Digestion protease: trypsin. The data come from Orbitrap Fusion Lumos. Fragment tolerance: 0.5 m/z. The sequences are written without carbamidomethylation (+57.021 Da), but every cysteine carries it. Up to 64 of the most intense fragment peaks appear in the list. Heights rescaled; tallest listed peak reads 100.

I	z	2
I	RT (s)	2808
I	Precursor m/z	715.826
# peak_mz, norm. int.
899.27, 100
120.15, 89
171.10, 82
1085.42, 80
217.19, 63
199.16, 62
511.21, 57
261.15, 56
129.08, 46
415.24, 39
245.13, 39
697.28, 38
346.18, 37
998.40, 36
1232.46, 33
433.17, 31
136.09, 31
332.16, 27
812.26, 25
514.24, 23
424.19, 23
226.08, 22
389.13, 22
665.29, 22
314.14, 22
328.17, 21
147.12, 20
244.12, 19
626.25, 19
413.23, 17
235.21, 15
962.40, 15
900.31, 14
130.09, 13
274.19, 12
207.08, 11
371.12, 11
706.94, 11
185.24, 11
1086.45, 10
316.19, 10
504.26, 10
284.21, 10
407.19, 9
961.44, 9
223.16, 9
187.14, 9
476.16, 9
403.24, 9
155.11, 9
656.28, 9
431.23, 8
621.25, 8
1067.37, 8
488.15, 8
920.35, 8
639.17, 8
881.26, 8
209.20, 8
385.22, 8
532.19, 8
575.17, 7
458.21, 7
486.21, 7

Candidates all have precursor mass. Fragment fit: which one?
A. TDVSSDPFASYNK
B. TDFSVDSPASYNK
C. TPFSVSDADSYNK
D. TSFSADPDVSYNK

TPFSVSDADSYNK, choice C.

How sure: firm, 99%
Fragment annotation: 120.15 Imm-F, 129.08 y1-H2O+, 136.09 Imm-Y, 147.12 y1+, 171.10 a2+, 199.16 b2+, 244.12 y2-NH3+, 261.15 y2+, 328.17 b3-H2O+, 346.18 b3+, 407.19 y3-NH3+, 415.24 b4-H2O+, 424.19 y3+, 433.17 b4+, 504.26 a5+, 511.21 y4+, 514.24 b5-H2O+, 532.19 b5+, 626.25 y5+, 656.28 y12-H2O++, 665.29 y12++, 697.28 y6+, 706.94 precursor-H2O++, 812.26 y7+, 881.26 y8-H2O+, 899.27 y8+, 900.31 y8+ isotope, 920.35 b9+, 998.40 y9+, 1085.42 y10+, 1086.45 y10+ isotope, 1232.46 y11+